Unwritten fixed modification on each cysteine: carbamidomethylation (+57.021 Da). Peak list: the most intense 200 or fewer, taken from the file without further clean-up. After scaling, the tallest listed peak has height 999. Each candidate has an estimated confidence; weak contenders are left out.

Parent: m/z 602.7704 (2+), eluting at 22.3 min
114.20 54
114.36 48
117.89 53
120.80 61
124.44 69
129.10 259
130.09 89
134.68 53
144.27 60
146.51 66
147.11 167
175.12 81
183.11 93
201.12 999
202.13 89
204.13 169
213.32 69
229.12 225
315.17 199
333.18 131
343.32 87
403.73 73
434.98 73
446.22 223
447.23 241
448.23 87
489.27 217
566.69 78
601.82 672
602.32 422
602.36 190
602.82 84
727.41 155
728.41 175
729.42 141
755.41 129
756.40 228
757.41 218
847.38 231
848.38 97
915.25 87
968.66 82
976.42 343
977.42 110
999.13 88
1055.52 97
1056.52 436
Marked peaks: 147.11 is y1+ +K | 204.13 is y2+ +G | 333.18 is y3+ +E | 489.27 is y5+ +GV | 847.38 is y8+ +DNE | 976.42 is y9+ +E | 229.12 is b2+ +DL | 129.10 is y1-H2O+ | 130.09 is y1-NH3+ | 315.17 is y3-H2O+ | 201.12 is a2+ | 202.13 is a2+ M+1 | 848.38 is y8+ M+1 | 977.42 is y9+ M+1
Sequence: DLEDNEGVEGK
Confidence in the match: confident
Modifications: none; Molecular formula: C48H77N13O23; Calculated mass: 1203.5255 Da; Precursor mass error: +0.6 ppm; Taxon: Flavobacterium johnsoniae; Neutral mass: 1203.526 Da

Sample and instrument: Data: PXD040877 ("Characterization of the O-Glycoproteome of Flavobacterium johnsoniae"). The sample originates from Flavobacterium johnsoniae UW101. Sample conditions: strain: UW101; extract: SDS-PAGE gel bands, trypsin digest. The protein sample was treated with trypsin for digestion. Source instrument: Orbitrap Fusion Lumos.